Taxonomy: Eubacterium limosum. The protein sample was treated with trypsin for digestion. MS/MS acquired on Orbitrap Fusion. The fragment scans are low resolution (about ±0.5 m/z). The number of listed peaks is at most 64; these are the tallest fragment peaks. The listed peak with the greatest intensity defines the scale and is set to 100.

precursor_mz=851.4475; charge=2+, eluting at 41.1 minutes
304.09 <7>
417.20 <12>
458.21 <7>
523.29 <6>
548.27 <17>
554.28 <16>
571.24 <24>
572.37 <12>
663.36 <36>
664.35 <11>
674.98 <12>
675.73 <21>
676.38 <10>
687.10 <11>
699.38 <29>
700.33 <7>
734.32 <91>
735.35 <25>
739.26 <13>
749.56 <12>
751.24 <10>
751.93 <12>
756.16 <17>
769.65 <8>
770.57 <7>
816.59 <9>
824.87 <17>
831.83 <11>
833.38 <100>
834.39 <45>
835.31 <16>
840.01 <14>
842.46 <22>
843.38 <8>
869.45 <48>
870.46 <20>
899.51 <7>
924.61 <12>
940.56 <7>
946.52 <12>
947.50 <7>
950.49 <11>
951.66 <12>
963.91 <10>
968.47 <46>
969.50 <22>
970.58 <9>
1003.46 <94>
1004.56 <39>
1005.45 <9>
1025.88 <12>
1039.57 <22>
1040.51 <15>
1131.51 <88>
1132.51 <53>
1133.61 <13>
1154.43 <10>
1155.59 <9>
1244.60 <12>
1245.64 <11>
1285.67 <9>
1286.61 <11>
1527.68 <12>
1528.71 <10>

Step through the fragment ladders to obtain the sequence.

The neutral mass of the precursor (m/z 851.4475, 2+) is 1700.880 Da.

Reading the y ions from the C-terminus, with water plus a proton (19.018) as the start:
y2 304.09: +285.07 = tentatively E + R, or V + W, order unknown
y3 417.20: +113.11 = L/I
y4 548.27: +131.07 = M
y5 663.36: +115.09 = D
y6 734.32: +70.96 = A
y7 833.38: +99.06 = V
y8 946.52: +113.14 = L/I
y9 1003.46: +56.94 = G
y10 1131.51: +128.05 = K/Q
y11 1244.60: +113.09 = L/I
Mass difference, last y ion to MH+: 457.29 = residues left unassigned

b series, read from the N-terminus, starting from a proton (1.007):
b? 458.21: +457.20 = residues left unassigned
b? 571.24: +113.03 = L/I
b? 699.38: +128.14 = K/Q
b? 869.45: +170.07 = tentatively A + V, or G + L/I, order unknown
b? 968.47: +99.02 = V
b? 1039.57: +71.10 = A
b? 1154.43: +114.86 = D
b? 1285.67: +131.24 = M
b? 1527.68: +242.01 = tentatively E + L/I, or K/Q + N, order unknown
MH+ - H2O - last b ion: 156.20 = R

Joining the ladders at b 1527.68 and y 304.09: 128.88 = E

These singly charged ions give only part of the sequence: <457.20>L(K/Q)GLVADMLER. Each L may be isoleucine.

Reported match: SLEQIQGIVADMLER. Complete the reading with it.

457.20 Da is SLEQ, whose residues add up to 457.217.
Peptide mass: 1700.877 Da (calculated).

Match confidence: very high, 99%
Peak labels: y7 at 833.38 | y9 at 1003.46 | y6 at 734.32 | y10 at 1131.51 | y10 isotope at 1132.51 | b8 at 869.45 | b9 at 968.47 | y7 isotope at 834.39 | y9 isotope at 1004.56 | y5 at 663.36 | b6 at 699.38 | y6 isotope at 735.35 | b5 at 571.24 | b9 isotope at 969.50 | precursor-H2O^2+ at 842.46 | b10 at 1039.57 | b8 isotope at 870.46 | y4 at 548.27 | b5-NH3 at 554.28 | b10 isotope at 1040.51 | b7-NH3 at 739.26 | y11 at 1244.60 | y3 at 417.20 | b14 at 1527.68 | b5 isotope at 572.37 | y8 at 946.52 | b9-H2O at 950.49 | y11 isotope at 1245.64 | y12^2+ at 687.10 | y5 isotope at 664.35 | b14 isotope at 1528.71 | b11 at 1154.43 | b12 at 1285.67 | b11 isotope at 1155.59 | b6 isotope at 700.33 | a9 at 940.56 | y8 isotope at 947.50 | b4 at 458.21 | y2 at 304.09